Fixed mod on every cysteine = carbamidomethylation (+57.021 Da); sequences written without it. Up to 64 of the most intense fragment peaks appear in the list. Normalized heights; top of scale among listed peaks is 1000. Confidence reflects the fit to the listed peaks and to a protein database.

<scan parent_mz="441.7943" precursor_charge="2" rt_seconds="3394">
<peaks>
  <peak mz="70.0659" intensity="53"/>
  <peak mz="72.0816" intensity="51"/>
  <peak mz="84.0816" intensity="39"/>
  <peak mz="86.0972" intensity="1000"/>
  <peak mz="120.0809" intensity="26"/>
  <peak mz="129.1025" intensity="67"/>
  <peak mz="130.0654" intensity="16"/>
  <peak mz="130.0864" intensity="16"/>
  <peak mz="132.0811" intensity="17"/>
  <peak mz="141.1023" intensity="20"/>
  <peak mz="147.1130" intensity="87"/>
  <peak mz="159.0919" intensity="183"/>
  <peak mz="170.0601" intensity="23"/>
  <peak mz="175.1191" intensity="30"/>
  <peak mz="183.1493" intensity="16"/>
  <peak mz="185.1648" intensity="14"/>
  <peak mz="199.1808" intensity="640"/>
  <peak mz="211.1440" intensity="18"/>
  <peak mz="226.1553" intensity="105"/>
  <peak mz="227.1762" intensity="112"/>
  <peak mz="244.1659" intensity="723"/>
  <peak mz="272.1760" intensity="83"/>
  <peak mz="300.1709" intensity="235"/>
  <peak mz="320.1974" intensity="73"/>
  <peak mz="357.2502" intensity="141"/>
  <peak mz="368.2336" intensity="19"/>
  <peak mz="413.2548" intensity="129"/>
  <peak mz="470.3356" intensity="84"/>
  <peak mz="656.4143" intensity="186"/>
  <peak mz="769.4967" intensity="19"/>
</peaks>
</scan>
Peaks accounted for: y1 +K at 147.1130; y2 +P at 244.1659; y3 +L at 357.2502; y4 +L at 470.3356; y5 +W at 656.4143; y6 +L at 769.4967; b2 +LL at 227.1762; b3 +W at 413.2548; y1-H2O at 129.1025; y1-NH3 at 130.0864; y2-H2O at 226.1553; y5-NH3++ at 320.1974; a2 at 199.1808; int(LP-CO) at 183.1493; int(LP) at 211.1440; int(LW-CO) at 272.1760; int(LW) at 300.1709; immonium P at 70.0659; immonium K-NH3 at 84.0816; immonium L/I at 86.0972; immonium W at 159.0919
Possible sequences:
1) LLWLLPK (very high, 99%)
Modifications: none | Chemical formula: C46H75N9O8 | Intensity explained: 95% | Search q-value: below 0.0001 | Protein: MutT/nudix family protein (FRAAL6863, Q0RAQ4) | Location: 32-38 | Precursor neutral mass: 881.574 Da | Residues the ladder does not order: none

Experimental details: Biological source: Frankia alni ACN14a. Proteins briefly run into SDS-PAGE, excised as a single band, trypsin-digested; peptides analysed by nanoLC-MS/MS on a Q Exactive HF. Sample details: strain: ACN14a. Enzyme used for proteolysis: trypsin.